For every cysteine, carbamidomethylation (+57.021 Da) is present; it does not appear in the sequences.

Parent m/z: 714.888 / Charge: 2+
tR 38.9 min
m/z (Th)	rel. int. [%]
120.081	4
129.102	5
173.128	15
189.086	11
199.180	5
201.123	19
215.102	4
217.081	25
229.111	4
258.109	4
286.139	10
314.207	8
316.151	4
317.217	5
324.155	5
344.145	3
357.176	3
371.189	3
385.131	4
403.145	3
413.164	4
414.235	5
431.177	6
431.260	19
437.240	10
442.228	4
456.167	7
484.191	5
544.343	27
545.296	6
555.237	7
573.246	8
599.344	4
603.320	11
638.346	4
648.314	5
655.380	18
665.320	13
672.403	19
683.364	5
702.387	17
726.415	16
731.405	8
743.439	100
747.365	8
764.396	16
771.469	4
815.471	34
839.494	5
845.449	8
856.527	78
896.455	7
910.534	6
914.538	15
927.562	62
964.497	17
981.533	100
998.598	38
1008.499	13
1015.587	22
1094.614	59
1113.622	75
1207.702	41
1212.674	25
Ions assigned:
mz,ion
129.10,y1-H2O
189.09,a2
215.10,internal VD
217.08,b2
258.11,internal DAA
286.14,internal VDA
316.15,b3
317.22,y3
344.15,internal EVD
357.18,internal VDAA
371.19,internal DAAI
413.16,b4-H2O
414.24,y4-NH3
431.18,b4
431.26,y4
544.34,y5
555.24,b6-H2O
573.25,b6
655.38,y6-NH3
672.40,y6
726.42,y7-NH3
743.44,y7
839.49,y8-NH3
856.53,y8
910.53,y9-NH3
927.56,y9
998.60,y10
1113.62,y11
Top candidate: SEVDAAIAQLNGLK
Confidence: confident
Also possible: none in contention
Modified residues: none; Elemental formula: C61H105N17O22; Calculated monoisotopic mass: 1427.7620 Da; Matched intensity: 52%; Source protein: glycine--tRNA ligase (PPAR00522_LOCUS5943, A0A7S0YAM2); Location: 38-51; Neutral mass: 1427.761 Da

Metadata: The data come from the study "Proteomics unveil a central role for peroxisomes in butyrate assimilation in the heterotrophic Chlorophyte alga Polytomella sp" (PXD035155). Sample source (organism): Polytomella sp. SAG 198.80. Recorded for this sample: strain: SAG 198.80; material: cells; medium: HBP medium with butyrate (1 gC/L); time: exponential growth phase. Protein digestion was performed with trypsin. Mass spectrometer used: Q Exactive HF.